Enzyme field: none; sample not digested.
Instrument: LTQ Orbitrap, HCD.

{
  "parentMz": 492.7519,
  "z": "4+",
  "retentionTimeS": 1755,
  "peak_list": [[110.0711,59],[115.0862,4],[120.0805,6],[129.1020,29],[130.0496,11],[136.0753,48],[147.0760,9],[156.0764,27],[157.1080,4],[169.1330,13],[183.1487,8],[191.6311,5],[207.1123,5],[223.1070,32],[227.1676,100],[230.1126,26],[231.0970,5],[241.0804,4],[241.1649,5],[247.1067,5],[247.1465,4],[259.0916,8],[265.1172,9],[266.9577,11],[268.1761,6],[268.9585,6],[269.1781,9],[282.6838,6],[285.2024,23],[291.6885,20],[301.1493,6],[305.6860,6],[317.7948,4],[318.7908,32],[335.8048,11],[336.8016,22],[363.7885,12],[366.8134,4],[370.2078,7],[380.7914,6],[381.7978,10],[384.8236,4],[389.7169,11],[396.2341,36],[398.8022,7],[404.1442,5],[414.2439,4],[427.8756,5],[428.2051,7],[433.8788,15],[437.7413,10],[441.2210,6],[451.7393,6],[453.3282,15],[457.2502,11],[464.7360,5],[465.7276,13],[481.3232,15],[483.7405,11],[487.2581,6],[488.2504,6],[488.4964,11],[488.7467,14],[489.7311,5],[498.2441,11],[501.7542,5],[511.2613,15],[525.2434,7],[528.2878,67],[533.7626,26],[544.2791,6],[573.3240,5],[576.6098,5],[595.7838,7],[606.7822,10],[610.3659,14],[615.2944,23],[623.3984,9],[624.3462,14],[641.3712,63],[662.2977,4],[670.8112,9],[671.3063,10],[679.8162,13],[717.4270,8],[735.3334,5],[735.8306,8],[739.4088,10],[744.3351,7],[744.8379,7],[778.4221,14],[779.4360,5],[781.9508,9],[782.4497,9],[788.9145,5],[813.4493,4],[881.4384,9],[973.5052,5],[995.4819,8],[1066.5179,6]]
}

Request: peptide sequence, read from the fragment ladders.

Taking the precursor at m/z 492.7519 with its charge of 4+, we get a neutral mass of 1966.978 Da.

With water plus a proton (19.018) as the starting point, the y ladder from the C-terminus reads:
y2 230.1126: +211.0948 = tentatively N + P, order unknown
y3 301.1493: +71.0367 = A
y4 457.2502: +156.1009 = R
y5 528.2878: +71.0376 = A
y6 641.3712: +113.0834 = L/I
y7 778.4221: +137.0509 = H
y8 881.4384: +103.0163 = C
y9 995.4819: +114.0435 = N
y10 1066.5179: +71.0360 = A
Last y ion to MH+: 901.47 = a gap of unknown composition

From a start of one proton (1.007), the b ions read from the N-terminal end:
b2 285.2024: +284.1951 = tentatively K + R, order unknown
b4 481.3232: +196.1208 = tentatively P + V, order unknown
b5 610.3659: +129.0427 = E
b6 739.4088: +129.0429 = E
b8 973.5052: +234.0964 = tentatively A + Y, or F + S, or H + P, order unknown

From b 739.4088, y 1066.5179 and the neutral mass: 163.07 = Y

Putting the steps together: (284.1951 Da)(196.1208 Da)EEYANCHLARA(211.0948 Da). This is not a full sequence. I and L are not distinguished.

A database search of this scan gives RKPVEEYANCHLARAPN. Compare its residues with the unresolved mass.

RK accounts for the 284.1951 gap (calc. 284.196).
PV accounts for the 196.1208 gap (calc. 196.121).
PN accounts for the 211.0948 gap (calc. 211.096).
The whole peptide comes to 1966.980 Da, against 1966.978 measured.

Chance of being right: 99%
What each peak is:
110.0711: imm(H)
136.0753: imm(Y)
191.6311: b_3++
230.1126: y_2
231.0970: internal-EE-CO
241.0804: internal-EE-H2O
241.1649: b_4++
259.0916: internal-EE
268.1761: b_2-NH3
285.2024: b_2
301.1493: y_3
305.6860: b_5++
370.2078: b_6++
389.7169: y_7++
396.2341: internal-ARAP
441.2210: y_8++
451.7393: b_7++
453.3282: a_4
457.2502: y_4
481.3232: b_4
487.2581: b_8++
488.2504: parent-H2O++++
488.4964: parent-NH3++++
488.7467: parent-NH3++++ isotope
489.7311: y_9-NH3++
498.2441: y_9++
511.2613: y_5-NH3
528.2878: y_5
533.7626: y_10++
544.2791: b_9++
595.7838: b_10++
606.7822: y_11-NH3++
610.3659: b_5
615.2944: y_11++
624.3462: y_6-NH3
641.3712: y_6
670.8112: y_12-H2O++
671.3063: y_12-NH3++
679.8162: y_12++
735.3334: y_13-H2O++
735.8306: y_13-H2O++ isotope
739.4088: b_6
744.3351: y_13++
744.8379: y_13++ isotope
778.4221: y_7
881.4384: y_8
973.5052: b_8
995.4819: y_9
1066.5179: y_10